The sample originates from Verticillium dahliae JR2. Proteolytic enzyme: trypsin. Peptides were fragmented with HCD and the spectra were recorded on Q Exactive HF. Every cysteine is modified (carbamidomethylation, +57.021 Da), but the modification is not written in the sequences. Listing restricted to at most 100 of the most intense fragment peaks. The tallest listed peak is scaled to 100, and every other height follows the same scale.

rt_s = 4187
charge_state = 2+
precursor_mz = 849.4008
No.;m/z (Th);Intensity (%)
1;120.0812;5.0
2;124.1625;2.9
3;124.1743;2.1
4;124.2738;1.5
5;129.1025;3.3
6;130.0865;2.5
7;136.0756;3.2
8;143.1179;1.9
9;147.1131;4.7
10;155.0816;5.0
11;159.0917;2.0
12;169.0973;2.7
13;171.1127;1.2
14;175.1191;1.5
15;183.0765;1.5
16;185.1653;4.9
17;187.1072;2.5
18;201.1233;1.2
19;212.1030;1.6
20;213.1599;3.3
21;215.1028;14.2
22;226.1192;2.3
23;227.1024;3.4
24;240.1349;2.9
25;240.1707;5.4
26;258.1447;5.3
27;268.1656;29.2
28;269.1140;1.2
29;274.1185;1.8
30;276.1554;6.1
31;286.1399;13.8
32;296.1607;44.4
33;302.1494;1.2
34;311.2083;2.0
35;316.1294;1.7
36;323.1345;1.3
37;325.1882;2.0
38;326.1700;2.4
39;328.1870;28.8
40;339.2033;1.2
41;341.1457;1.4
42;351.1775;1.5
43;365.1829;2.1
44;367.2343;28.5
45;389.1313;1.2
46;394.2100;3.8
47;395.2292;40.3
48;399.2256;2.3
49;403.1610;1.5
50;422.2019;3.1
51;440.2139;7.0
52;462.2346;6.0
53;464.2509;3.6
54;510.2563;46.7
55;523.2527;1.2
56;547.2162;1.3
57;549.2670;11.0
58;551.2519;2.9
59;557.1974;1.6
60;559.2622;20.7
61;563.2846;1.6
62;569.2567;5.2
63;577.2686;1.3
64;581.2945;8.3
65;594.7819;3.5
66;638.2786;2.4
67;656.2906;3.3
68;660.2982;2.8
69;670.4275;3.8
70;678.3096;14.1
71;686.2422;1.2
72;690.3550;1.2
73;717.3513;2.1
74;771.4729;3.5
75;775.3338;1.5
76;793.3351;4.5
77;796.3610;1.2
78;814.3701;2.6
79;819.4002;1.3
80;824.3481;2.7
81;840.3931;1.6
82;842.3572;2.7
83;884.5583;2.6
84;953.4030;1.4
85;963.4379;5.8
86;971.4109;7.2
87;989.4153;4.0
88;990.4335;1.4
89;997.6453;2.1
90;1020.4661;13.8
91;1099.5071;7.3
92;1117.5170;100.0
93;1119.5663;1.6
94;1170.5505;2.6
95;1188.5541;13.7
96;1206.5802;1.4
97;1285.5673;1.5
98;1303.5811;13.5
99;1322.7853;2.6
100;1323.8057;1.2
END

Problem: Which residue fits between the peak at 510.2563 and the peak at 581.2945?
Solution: The distance between the peaks is 71.0382, which fits the residue mass of alanine (A), 71.0371.

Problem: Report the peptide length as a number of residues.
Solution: 16 residues.

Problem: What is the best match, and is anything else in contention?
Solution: (pyro)-QAIVDAPGIGDESWEK, high

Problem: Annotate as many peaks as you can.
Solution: y10 1117.5170; b5 510.2563; b3 296.1607; b4 395.2292; a3 268.1656; int(IVD) 328.1870; a4 367.2343; y10 2+ 559.2622; int(VD) 215.1028; y5 678.3096; y9 1020.4661; int(VDA) 286.1399; y11 1188.5541; y12 1303.5811; y4 549.2670; b6 581.2945; y10-H2O 1099.5071; int(PGIGD) 440.2139; y2 276.1554; y3 462.2346; y8 963.4379; y2-H2O 258.1447; int(PGIGDE) 569.2567; a2 155.0816; int(IV-CO) 185.1653; y1 147.1131; y6 793.3351; y11 2+ 594.7819; y1-H2O 129.1025; int(IV) 213.1599; y5-H2O 660.2982; int(AP) 169.0973; y11-H2O 1170.5505; y1-NH3 130.0865; int(VD-CO) 187.1072; int(APG) 226.1192; int(AIVD) 399.2256; b8-H2O 717.3513; int(PGIG) 325.1882; imm W 159.0917; int(GI-CO) 143.1179; int(SW) 274.1185; int(WE) 316.1294; b6-H2O 563.2846; p-H2O 2+ 840.3931; int(ESW) 403.1610; y12-H2O 1285.5673; y6-H2O 775.3338; b2 183.0765; int(DAPG) 341.1457; int(APGI) 339.2033; int(GDES) 389.1313; int(GI) 171.1127